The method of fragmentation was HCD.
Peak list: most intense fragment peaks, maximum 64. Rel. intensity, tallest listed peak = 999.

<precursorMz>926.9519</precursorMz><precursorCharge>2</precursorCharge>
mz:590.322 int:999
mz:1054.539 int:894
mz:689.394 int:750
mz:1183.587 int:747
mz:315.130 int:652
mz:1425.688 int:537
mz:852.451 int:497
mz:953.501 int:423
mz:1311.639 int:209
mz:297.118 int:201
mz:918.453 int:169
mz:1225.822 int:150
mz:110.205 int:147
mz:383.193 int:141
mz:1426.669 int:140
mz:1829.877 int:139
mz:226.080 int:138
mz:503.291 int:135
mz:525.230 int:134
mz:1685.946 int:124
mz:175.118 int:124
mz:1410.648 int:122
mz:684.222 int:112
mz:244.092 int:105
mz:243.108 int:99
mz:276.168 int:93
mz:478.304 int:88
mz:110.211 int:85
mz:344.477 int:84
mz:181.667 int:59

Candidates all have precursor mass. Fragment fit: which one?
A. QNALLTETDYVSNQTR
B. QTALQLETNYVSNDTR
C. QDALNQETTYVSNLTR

Chosen: C (QDALNQETTYVSNLTR). The b and y ion matches total 4 for A, 3 for B and 13 for C.

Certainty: 99%
Explained peaks:
ion	m/z
y1	175.118
b2-H2O	226.080
internal NQ	243.108
b2	244.092
y2	276.168
b3-H2O	297.118
b3	315.130
y4	503.291
b5-NH3	525.230
y5	590.322
y6	689.394
y7	852.451
y8	953.501
y9	1054.539
y10	1183.587
y11	1311.639
y12	1425.688